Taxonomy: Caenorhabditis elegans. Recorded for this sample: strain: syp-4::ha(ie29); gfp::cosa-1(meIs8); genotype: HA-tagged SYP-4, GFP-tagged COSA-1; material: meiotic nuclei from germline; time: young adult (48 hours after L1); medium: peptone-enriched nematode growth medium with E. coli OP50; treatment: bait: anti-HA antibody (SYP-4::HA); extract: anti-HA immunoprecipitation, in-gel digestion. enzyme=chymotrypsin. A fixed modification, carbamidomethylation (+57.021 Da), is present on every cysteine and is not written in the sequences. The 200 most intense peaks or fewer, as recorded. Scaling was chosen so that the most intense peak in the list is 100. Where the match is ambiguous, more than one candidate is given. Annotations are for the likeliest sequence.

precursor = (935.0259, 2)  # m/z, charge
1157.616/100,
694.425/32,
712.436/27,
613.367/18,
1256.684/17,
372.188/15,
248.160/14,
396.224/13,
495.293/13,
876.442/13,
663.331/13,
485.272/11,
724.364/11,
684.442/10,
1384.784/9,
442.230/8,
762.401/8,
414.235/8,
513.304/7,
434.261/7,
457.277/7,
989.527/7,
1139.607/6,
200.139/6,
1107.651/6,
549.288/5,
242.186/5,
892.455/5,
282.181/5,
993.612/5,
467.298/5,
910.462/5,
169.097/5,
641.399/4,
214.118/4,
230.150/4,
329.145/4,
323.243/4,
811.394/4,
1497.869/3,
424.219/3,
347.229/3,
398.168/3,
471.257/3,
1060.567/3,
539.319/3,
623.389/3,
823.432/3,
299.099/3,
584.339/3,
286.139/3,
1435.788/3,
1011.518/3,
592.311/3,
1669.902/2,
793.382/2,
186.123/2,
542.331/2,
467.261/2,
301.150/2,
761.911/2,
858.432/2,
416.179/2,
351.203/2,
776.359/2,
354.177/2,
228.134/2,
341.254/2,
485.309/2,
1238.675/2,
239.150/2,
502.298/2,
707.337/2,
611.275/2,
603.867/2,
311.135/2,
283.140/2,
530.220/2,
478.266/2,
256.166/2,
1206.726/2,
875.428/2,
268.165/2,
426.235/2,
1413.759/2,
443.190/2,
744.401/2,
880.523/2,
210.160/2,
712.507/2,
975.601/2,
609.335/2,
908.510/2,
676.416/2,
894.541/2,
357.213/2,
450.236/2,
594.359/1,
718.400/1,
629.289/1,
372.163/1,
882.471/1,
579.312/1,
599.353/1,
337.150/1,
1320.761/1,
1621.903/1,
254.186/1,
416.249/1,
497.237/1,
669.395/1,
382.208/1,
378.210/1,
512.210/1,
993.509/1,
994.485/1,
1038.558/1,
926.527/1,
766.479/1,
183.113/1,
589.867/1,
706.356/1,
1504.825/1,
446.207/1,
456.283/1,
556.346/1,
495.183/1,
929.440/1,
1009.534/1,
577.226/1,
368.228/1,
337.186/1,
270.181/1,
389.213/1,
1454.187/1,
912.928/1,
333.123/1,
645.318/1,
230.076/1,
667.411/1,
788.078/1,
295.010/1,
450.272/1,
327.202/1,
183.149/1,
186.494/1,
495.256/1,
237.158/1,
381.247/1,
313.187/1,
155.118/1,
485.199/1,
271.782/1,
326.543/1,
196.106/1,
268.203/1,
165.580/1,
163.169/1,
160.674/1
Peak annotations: 248.160: y2 +TK | 347.229: y3 +V | 434.261: y4 +S | 549.288: y5 +D | 663.331: y6 +N | 762.401: y7 +V | 876.442: y8 +N | 989.527: y9 +I | 1060.567: y10 +A | 1157.616: y11 +P | 579.312: y11++ | 1256.684: y12 +V | 1384.784: y13 +K | 1497.869: y14 +L | 1669.902: y16 +GD | 200.139: b2 +AK | 372.188: b4 +GD | 485.272: b5 +L | 613.367: b6 +K | 712.436: b7 +V | 880.523: b9 +PA | 993.612: b10 +I | 1107.651: b11 +N | 1206.726: b12 +V | 603.867: b12++ | 1320.761: b13 +N | 1435.788: b14 +D | 718.400: b14++ | 761.911: b15++ +S | 1621.903: b16 +V | 230.150: y2-H2O | 416.249: y4-H2O | 645.318: y6-H2O | 858.432: y8-H2O | 1139.607: y11-H2O | 1238.675: y12-H2O | 183.113: b2-NH3 | 239.150: b3-H2O | 354.177: b4-H2O | 467.261: b5-H2O | 694.425: b7-H2O | 975.601: b10-H2O | 1504.825: b15-H2O | 457.277: a5 | 684.442: a7 | 169.097: int(PA) | 186.123: int(KG) | 214.118: int(NV) | 228.134: int(IN) | 230.076: int(ND) | 242.186: int(LK) | 268.165: int(VPA) | 282.181: int(PAI) | 286.139: int(GDL) | 301.150: int(KGD) | 327.202: int(INV) | 329.145: int(VND) | 341.254: int(LKV) | 357.213: int(DLK) | 381.247: int(VPAI) | 396.224: int(PAIN) | 414.235: int(KGDL) | 416.179: int(VNDS) | 443.190: int(NVND) | 456.283: int(DLKV) | 495.293: int(PAINV) | 609.335: int(PAINVN)
Ranked matches: {"AKGDLKVPAINVNDSVTK": "99%"}
Molecular formula: C81H141N23O27; Monoisotopic mass: 1868.0367 Da; Error: +0.3 ppm; Matched intensity: 72%; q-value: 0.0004; From protein: Adenosylhomocysteinase (ahcy-1, P27604); Taxon: Caenorhabditis elegans; Neutral mass: 1868.037 Da